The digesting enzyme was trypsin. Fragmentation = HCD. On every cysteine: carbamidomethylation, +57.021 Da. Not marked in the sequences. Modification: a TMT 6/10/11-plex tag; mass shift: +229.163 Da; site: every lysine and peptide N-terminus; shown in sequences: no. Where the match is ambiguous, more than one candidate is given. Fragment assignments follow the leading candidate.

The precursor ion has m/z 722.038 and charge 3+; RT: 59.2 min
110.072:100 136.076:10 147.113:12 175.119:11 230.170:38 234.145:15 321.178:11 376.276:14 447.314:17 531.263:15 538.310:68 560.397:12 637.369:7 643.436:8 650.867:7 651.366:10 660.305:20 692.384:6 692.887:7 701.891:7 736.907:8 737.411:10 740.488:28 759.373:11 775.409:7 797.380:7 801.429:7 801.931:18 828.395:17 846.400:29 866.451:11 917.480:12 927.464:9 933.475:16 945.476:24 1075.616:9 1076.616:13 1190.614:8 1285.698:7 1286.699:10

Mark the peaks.
376.276,y1 +K
447.314,y2 +A
560.397,y3 +I
531.263,b3 +EGD
660.305,b4 +E
759.373,b5 +V
846.400,b6 +S
945.476,b7 +V
643.436,y4-64
740.488,y5-64
828.395,b6-18
927.464,b7-18
917.480,a7
110.072,immonium H
136.076,immonium Y
230.170,whole tag

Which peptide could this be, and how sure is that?
EGDEVSVHYDPM[Oxidation]IAK
Assignment confidence: very high

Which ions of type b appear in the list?
b3, b4, b5, b6 and b7.